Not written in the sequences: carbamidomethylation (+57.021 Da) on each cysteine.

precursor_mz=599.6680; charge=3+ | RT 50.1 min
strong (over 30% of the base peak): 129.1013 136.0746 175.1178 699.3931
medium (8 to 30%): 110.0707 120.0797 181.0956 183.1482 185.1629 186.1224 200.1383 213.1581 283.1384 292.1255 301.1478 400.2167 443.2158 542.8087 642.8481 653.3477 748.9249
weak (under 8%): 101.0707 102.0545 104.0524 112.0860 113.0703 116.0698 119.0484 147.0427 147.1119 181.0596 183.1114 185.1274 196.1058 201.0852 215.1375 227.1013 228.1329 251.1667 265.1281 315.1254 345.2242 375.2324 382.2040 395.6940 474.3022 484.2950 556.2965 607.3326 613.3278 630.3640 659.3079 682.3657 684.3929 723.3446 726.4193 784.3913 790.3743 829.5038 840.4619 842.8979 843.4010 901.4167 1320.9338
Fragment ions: 175.1178 (y1); 251.1667 (y4++); 630.3640 (y5); 542.8087 (y9++); 607.3326 (y10++); 642.8481 (y11++); 699.3931 (y12++); 748.9249 (y13++); 301.1478 (b3); 400.2167 (b4); 484.2950 (y4-NH3); 726.4193 (y6-NH3); 840.4619 (y7-NH3); 283.1384 (b3-H2O); 382.2040 (b4-H2O); 315.1254 (internal AEN); 102.0545 (Imm-E); 112.0860 (Imm-R-NH3)
Interpretation: DGKVIAENLNIEGLRR - near certain, 99%
Molecular formula: C76H133N25O25 | Calculated monoisotopic mass: 1795.9904 Da | Bonds covered: 8 of 15 | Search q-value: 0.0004 | Precursor neutral mass: 1795.982 Da

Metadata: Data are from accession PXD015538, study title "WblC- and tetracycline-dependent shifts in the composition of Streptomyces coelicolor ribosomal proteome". The sample under study is from Streptomyces coelicolor A3(2). Experimental condition: strain: A3(2); material: 70S ribosome fraction; genotype: wblC deletion mutant; treatment: tetracycline; dose: 0.25 µg/ml; time: 2 h. Digestion enzyme: trypsin. Spectra were acquired by HCD fragmentation; the instrument was Q Exactive.